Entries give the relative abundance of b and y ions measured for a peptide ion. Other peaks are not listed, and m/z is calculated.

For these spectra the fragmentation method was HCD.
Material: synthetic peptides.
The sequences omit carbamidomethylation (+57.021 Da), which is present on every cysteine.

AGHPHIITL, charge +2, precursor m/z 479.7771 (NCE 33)
129.066 20 b2+
132.102 250 y1+
233.150 879 y2+
250.622 110 b5++
266.125 350 b3+
307.164 310 b6++
346.234 20 y3+
363.178 40 b4+
363.706 120 b7++
414.230 60 b8++
500.236 999 b5+
613.320 919 b6+
693.429 50 y6+
726.405 240 b7+
827.452 30 b8+

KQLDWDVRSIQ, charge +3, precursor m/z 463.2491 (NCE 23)
147.076 100 y1+
243.140 10 b4++
252.150 80 y4++
301.685 90 y5++
336.179 40 b5++
370.245 60 b3+
393.693 100 b6++
443.227 30 b7++
485.272 160 b4+
503.294 999 y4+
521.277 30 b8++
564.793 70 b9++
602.362 260 y5+
621.336 270 b10++
671.351 80 b5+
717.389 100 y6+
786.378 779 b6+
885.446 100 b7+

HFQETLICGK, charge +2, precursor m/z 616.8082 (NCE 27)
147.113 94 y1+
204.134 312 y2+
285.135 999 b2+
364.165 718 y3+
413.193 94 b3+
477.249 219 y4+
542.236 125 b4+
548.279 94 y9++
590.333 94 y5+
643.283 94 b5+
691.381 187 y6+
756.367 312 b6+
820.423 343 y7+
869.452 406 b7+
948.482 937 y8+
1029.482 156 b8+
1086.504 62 b9+
1095.550 718 y9+

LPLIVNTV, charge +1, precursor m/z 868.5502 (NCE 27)
211.144 250 b2+
219.134 20 y2+
324.228 999 b3+
333.177 70 y3+
432.245 80 y4+
437.312 959 b4+
536.381 999 b5+
545.329 130 y5+
650.424 539 b6+
658.413 20 y6+
751.471 390 b7+
755.466 180 y7+

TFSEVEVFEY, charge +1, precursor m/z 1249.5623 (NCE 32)
249.123 999 b2+
336.155 360 b3+
465.198 859 b4+
564.266 509 b5+
693.309 470 b6+
792.377 150 b7+

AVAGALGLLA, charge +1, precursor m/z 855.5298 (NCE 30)
171.113 140 b2+
203.139 140 y2+
242.150 210 b3+
299.171 480 b4+
316.223 30 y3+
370.208 949 b5+
483.293 819 b6+
486.329 70 y5+
540.314 999 b7+
653.398 649 b8+
766.482 80 b9+

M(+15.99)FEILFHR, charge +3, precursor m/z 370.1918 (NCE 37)
156.593 200 y2++
175.119 999 y1+
230.127 80 y3++
286.669 40 y4++
295.111 150 b2+
312.178 759 y2+
424.154 150 b3+
459.246 789 y3+
572.330 350 y4+
685.414 70 y5+
814.457 20 y6+

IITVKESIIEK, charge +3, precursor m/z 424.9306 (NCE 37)
147.113 907 y1+
227.175 394 b2+
276.155 789 y2+
328.223 53 b3+
389.239 631 y3+
423.750 447 y7++
473.284 105 y8++
502.324 131 y4+
523.808 131 y9++
580.350 53 y10++
589.356 513 y5+
718.398 933 y6+
771.461 158 b7+
846.493 999 y7+
945.562 118 y8+
1046.609 39 y9+